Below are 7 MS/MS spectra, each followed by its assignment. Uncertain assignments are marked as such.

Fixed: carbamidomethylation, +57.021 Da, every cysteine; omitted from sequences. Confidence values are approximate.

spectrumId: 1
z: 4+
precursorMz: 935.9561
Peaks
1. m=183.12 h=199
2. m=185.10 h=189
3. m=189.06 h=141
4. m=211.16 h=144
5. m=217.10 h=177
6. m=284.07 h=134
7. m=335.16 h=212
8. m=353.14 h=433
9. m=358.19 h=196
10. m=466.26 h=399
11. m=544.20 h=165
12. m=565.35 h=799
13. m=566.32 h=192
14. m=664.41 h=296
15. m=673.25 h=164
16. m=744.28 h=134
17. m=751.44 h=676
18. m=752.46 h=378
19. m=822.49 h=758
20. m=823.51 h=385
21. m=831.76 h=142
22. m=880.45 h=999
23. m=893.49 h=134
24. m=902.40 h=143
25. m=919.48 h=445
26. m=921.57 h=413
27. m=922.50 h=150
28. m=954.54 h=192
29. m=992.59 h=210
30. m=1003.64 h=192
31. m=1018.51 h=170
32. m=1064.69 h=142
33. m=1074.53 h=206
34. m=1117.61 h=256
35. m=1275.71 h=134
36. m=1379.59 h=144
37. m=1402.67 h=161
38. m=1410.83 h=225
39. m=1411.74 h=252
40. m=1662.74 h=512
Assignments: no ion series assigned
Rank 1: not identified
Precursor neutral mass: 3739.795 Da

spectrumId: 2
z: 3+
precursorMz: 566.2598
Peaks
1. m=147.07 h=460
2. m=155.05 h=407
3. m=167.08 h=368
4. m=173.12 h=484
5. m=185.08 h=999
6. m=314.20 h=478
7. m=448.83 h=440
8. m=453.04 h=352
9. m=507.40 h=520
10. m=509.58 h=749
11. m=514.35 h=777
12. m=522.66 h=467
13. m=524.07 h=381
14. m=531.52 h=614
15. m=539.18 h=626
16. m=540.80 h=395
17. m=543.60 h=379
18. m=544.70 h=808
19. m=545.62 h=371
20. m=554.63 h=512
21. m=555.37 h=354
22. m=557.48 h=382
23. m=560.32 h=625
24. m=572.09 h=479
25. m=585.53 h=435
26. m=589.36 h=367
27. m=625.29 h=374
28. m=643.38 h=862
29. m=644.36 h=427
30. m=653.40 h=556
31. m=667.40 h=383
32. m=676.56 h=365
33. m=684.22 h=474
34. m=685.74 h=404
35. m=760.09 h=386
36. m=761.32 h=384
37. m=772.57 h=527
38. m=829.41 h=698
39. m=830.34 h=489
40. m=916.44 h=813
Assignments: 185.08 -> y1+, 314.20 -> y2+, 507.40 -> y9++, 514.35 -> y4+, 555.37 -> b5+, 560.32 -> precursor-H2O+++, 572.09 -> y10++, 643.38 -> y5+, 644.36 -> y5+ isotope, 684.22 -> b6+, 829.41 -> y7+, 916.44 -> y8+
Rank 1: TK(+8.01)DDSEPSGEETVER(+10.01), 99%
Formula: C54[13C]12H107N13[15N]6O32
Theoretical neutral mass: 1695.7554 Da
Source protein: Inositol 1,4,5-triphosphate receptor associated 2 (IRAG2, Q12912)
Organism: Homo sapiens
Precursor neutral mass: 1695.758 Da

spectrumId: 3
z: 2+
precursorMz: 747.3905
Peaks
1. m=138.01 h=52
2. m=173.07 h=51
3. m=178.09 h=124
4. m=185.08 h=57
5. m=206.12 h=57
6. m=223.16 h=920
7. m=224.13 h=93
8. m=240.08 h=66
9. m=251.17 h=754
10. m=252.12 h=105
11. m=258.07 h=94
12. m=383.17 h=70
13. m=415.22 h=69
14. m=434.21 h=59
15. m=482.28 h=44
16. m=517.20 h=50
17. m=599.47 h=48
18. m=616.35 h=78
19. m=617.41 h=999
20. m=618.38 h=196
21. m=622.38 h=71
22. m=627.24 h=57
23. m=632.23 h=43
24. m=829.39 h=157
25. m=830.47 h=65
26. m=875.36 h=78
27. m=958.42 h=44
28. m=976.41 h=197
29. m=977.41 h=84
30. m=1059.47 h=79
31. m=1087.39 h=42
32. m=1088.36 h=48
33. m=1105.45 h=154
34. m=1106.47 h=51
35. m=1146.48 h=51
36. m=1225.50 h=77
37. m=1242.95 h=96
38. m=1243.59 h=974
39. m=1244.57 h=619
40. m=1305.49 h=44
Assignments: 185.08 -> y1+, 223.16 -> a2+, 251.17 -> b2+, 383.17 -> y3+, 415.22 -> y7++, 617.41 -> y5+, 618.38 -> y5+ isotope, 622.38 -> y11++, 829.39 -> y7+, 830.47 -> y7+ isotope, 958.42 -> y8+, 1059.47 -> y9+, 1146.48 -> y10+, 1225.50 -> y11-H2O+, 1243.59 -> y11+, 1244.57 -> y11+ isotope
Rank 1: HLPSTEPDPHVVR(+10.01), 99%
Formula: C59[13C]6H102N16[15N]4O20
Theoretical neutral mass: 1492.7662 Da
Source protein: Heterogeneous nuclear ribonucleoprotein U-like protein 1 (HNRNPUL1, Q9BUJ2)
Organism: Homo sapiens
Precursor neutral mass: 1492.766 Da

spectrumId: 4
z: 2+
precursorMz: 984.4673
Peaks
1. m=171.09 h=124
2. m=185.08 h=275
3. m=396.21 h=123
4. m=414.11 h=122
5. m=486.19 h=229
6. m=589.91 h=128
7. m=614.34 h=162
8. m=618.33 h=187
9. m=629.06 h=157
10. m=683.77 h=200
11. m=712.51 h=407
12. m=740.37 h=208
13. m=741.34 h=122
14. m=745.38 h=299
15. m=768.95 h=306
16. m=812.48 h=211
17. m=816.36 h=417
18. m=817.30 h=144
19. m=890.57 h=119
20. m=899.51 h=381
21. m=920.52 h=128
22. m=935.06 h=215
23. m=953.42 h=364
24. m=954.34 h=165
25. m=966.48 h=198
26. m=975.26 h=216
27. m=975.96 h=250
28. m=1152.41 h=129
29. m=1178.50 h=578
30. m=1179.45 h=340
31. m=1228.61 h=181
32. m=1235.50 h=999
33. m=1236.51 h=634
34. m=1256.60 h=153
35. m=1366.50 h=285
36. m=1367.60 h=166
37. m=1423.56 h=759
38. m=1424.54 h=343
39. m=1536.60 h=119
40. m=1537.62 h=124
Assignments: 171.09 -> b2+, 185.08 -> y1+, 414.11 -> b5-H2O+, 486.19 -> y4+, 589.91 -> y10++, 614.34 -> y5+, 618.33 -> y11++, 683.77 -> y12++, 712.51 -> y13++, 745.38 -> y6+, 768.95 -> y14++, 812.48 -> y15++, 816.36 -> y7+, 817.30 -> y7+ isotope, 890.57 -> y17-H2O++, 899.51 -> y17++, 935.06 -> y18++, 953.42 -> y8+, 954.34 -> y8+ isotope, 975.26 -> precursor-H2O++, 1152.41 -> b12+, 1178.50 -> y10+, 1179.45 -> y10+ isotope, 1235.50 -> y11+, 1236.51 -> y11+ isotope, 1366.50 -> y12+, 1367.60 -> y12+ isotope, 1423.56 -> y13+, 1424.54 -> y13+ isotope, 1536.60 -> y14+, 1537.62 -> y14+ isotope
Rank 1: VASSSLGMGPQHAMQTAER(+10.01), 99%
Formula: C73[13C]6H132N22[15N]4O28S2
Theoretical neutral mass: 1966.9228 Da
Source protein: DNA topoisomerase 3-beta-1 (TOP3B, O95985)
Organism: Homo sapiens
Precursor neutral mass: 1966.920 Da

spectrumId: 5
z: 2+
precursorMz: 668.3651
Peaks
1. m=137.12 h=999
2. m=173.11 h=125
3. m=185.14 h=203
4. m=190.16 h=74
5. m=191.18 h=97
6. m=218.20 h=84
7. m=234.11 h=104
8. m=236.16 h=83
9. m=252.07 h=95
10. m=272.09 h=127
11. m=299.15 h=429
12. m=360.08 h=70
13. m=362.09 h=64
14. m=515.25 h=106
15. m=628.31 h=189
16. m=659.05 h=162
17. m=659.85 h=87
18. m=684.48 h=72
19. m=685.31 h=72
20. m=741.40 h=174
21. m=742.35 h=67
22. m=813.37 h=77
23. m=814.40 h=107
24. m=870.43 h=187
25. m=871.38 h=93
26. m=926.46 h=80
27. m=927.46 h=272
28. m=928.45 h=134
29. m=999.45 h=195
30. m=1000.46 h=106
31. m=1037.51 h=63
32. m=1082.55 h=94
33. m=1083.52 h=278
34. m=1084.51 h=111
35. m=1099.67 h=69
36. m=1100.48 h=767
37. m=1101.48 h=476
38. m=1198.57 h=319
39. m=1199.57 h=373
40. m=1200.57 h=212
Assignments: 185.14 -> y1+, 218.20 -> b2-H2O+, 236.16 -> b2+, 299.15 -> y2+, 362.09 -> y6-H2O++, 515.25 -> y4+, 628.31 -> y5+, 741.40 -> y6+, 742.35 -> y6+ isotope, 870.43 -> y7+, 871.38 -> y7+ isotope, 999.45 -> y8+, 1000.46 -> y8+ isotope, 1037.51 -> b9+, 1082.55 -> y9-H2O+, 1083.52 -> y9-NH3+, 1084.51 -> y9-NH3+ isotope, 1100.48 -> y9+, 1101.48 -> y9+ isotope, 1199.57 -> y10+, 1200.57 -> y10+ isotope
Rank 1: K(+8.01)VTEELLTDNR(+10.01), 99%
Formula: C43[13C]12H96N10[15N]6O21
Theoretical neutral mass: 1334.7161 Da
Source protein: Signal recognition particle subunit SRP68 (SRP68, Q9UHB9)
Organism: Homo sapiens
Precursor neutral mass: 1334.716 Da

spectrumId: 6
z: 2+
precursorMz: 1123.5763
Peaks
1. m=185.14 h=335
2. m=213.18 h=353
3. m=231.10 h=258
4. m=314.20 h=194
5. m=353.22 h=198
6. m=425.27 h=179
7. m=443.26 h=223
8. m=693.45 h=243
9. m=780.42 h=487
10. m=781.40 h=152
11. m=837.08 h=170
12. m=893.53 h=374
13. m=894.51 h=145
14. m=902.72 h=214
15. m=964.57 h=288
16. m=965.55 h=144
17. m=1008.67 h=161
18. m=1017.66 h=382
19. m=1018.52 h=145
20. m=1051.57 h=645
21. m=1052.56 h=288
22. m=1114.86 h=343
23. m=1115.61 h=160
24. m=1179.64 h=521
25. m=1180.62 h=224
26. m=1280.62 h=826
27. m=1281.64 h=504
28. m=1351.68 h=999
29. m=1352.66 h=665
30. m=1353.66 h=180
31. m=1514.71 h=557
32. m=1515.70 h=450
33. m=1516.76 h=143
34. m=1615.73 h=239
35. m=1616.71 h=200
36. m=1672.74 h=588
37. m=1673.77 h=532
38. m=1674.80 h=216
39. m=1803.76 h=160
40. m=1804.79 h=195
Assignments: 185.14 -> a2+, 213.18 -> b2+, 314.20 -> b3+, 353.22 -> y3+, 425.27 -> b4-H2O+, 443.26 -> b4+, 693.45 -> y6+, 780.42 -> y7+, 781.40 -> y7+ isotope, 837.08 -> y16++, 893.53 -> y8+, 894.51 -> y8+ isotope, 902.72 -> y17++, 964.57 -> y9+, 965.55 -> y9+ isotope, 1008.67 -> y19-H2O++, 1017.66 -> y19++, 1051.57 -> y10+, 1052.56 -> y10+ isotope, 1114.86 -> precursor-H2O++, 1179.64 -> y11+, 1180.62 -> y11+ isotope, 1280.62 -> y12+, 1281.64 -> y12+ isotope, 1351.68 -> y13+, 1352.66 -> y13+ isotope, 1353.66 -> b13+, 1514.71 -> y14+, 1515.70 -> y14+ isotope, 1615.73 -> y15+, 1616.71 -> y15+ isotope, 1672.74 -> y16+, 1673.77 -> y16+ isotope, 1803.76 -> y17+, 1804.79 -> y17+ isotope
Rank 1: LVTEMGTYATQSALSSSR(+10.01)PTK(+8.01), 99%
Formula: C82[13C]12H158N20[15N]6O34S
Theoretical neutral mass: 2245.1379 Da
Source protein: Coatomer subunit beta (COPB1, P53618)
Organism: Homo sapiens
Precursor neutral mass: 2245.138 Da

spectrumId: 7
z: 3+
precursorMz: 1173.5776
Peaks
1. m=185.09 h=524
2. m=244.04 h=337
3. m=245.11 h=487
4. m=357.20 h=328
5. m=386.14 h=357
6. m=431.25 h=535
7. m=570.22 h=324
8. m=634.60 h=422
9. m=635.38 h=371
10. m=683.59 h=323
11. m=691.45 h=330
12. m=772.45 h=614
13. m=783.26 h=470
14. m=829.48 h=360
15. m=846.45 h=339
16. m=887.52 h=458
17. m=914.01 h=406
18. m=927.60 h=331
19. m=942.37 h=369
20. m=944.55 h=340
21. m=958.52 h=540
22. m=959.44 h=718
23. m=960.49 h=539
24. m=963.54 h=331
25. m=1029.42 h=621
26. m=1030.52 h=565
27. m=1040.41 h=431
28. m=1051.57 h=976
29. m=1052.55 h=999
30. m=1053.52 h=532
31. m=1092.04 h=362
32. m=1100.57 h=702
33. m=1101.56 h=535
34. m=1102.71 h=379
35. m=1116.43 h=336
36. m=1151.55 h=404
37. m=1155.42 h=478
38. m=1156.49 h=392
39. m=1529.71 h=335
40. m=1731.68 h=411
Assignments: no ion series assigned
Rank 1: not identified
Precursor neutral mass: 3517.711 Da

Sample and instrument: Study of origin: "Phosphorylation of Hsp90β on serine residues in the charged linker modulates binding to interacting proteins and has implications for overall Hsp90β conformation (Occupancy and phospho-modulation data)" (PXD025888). Sample from Homo sapiens. Spectra were acquired on Orbitrap Fusion. Low-resolution MS/MS; allow 0.5 m/z on fragment masses.